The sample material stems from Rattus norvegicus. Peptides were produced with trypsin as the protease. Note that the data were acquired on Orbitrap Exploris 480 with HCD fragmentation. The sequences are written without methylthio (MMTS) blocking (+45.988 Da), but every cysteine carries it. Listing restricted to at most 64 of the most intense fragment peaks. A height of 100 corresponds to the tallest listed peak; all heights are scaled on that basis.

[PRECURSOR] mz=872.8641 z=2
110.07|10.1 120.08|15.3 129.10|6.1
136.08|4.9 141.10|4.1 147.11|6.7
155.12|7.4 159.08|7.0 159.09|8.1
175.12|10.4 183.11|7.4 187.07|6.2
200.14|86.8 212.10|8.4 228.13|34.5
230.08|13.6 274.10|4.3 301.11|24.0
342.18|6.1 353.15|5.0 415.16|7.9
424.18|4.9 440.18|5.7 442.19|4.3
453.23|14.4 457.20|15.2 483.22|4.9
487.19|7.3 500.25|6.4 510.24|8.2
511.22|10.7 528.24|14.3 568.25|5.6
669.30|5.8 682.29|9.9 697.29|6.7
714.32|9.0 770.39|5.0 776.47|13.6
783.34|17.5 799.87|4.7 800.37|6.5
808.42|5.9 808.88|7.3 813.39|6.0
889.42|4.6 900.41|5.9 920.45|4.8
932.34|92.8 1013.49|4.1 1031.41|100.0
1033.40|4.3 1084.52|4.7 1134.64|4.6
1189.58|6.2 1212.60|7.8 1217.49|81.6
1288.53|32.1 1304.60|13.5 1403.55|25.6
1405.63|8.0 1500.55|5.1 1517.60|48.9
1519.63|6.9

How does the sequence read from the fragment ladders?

In neutral form, the 2+ precursor at m/z 872.8641 has a mass of 1743.714 Da.

For the y series, read from the C-terminus and start from water plus a proton (19.018):
y1 175.12: +156.10 = R
y3 453.23: +278.11 = a gap that could be D + Y, or F + M
y4 568.25: +115.02 = D
y5 682.29: +114.04 = N
y6 783.34: +101.05 = T
y7 932.34: +149.00 = C(+45.99)
y8 1031.41: +99.07 = V
y9 1217.49: +186.08 = W
y10 1288.53: +71.04 = A
y11 1403.55: +115.02 = D
y12 1517.60: +114.05 = N
Going from the last y ion to the whole peptide (MH+): 227.12 = a gap that could be A + R, or L/I + N, or Q + V

b fragments, read from the N-terminus, starting with one proton (1.007):
b2 228.13: +227.12 = a gap that could be A + R, or L/I + N, or Q + V
b3 342.18: +114.05 = N
b4 457.20: +115.02 = D
b5 528.24: +71.04 = A
b6 714.32: +186.08 = W
b7 813.39: +99.07 = V

What the steps support is <gap 227.12>NDAWVCTND<gap 278.11>R; they leave the rest open.

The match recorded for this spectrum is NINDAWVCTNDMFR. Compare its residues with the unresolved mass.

NI weighs 227.127, for the gap of 227.12.
MF weighs 278.109, for the gap of 278.11.
The peptide's calculated mass is 1743.717 Da.

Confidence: almost certain, 99%
Marked peaks: 1031.41 = y8, 932.34 = y7, 200.14 = a2, 1217.49 = y9, 1517.60 = y12, 228.13 = b2, 1288.53 = y10, 1403.55 = y11, 301.11 = int. NDA, 783.34 = y6, 120.08 = Imm-F, 457.20 = b4, 453.23 = y3, 528.24 = b5, 230.08 = int. ND, 511.22 = b5-NH3, 175.12 = y1, 682.29 = y5, 714.32 = b6, 159.09 = Imm-W, 487.19 = int. NDAW, 159.08 = int. DA-CO, 697.29 = b6-NH3, 500.25 = a5, 187.07 = int. DA, 342.18 = b3, 813.39 = b7, 440.18 = b4-NH3, 568.25 = y4